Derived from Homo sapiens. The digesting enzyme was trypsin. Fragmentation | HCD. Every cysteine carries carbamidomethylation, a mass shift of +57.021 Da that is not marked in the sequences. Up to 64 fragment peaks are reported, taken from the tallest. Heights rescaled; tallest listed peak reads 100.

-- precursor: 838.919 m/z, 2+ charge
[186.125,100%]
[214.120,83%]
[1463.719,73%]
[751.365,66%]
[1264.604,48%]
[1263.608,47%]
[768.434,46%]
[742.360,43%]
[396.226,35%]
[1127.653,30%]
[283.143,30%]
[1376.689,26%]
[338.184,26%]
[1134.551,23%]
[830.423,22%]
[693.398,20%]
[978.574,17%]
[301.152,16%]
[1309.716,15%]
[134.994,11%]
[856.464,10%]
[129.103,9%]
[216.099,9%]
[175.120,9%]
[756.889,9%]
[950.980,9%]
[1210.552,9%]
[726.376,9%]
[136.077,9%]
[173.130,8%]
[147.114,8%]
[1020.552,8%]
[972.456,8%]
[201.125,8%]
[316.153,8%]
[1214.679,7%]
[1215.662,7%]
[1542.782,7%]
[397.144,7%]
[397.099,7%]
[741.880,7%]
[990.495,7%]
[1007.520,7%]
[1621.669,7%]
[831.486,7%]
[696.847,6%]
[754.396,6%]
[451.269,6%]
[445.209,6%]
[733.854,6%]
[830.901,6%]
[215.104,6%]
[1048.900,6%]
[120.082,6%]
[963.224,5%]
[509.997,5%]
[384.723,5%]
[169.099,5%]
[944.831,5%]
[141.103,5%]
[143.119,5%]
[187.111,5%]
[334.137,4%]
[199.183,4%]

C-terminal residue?
The residue is arginine (R).

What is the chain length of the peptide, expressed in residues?
Residue count: 13.

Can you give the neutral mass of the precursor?
1675.823 Da. Working: subtract the proton mass 1.00728 from the m/z, then multiply by 2.

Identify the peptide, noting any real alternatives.
NVSIEDYYELLYR - 0.99

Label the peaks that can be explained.
imm. Y at 136.077; int(VS-H2O) at 169.099; int(SI-CO) at 173.130; y1 at 175.120; a2 at 186.125; int(VS) at 187.111; int(SI) at 201.125; b2 at 214.120; b3-H2O at 283.143; b3 at 301.152; y2 at 338.184; b4-H2O at 396.226; y3 at 451.269; y5 at 693.398; y6 at 856.464; y8 at 1134.551; y9 at 1263.608; y9 isotope at 1264.604; y10 at 1376.689; y11 at 1463.719

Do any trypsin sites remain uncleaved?
None.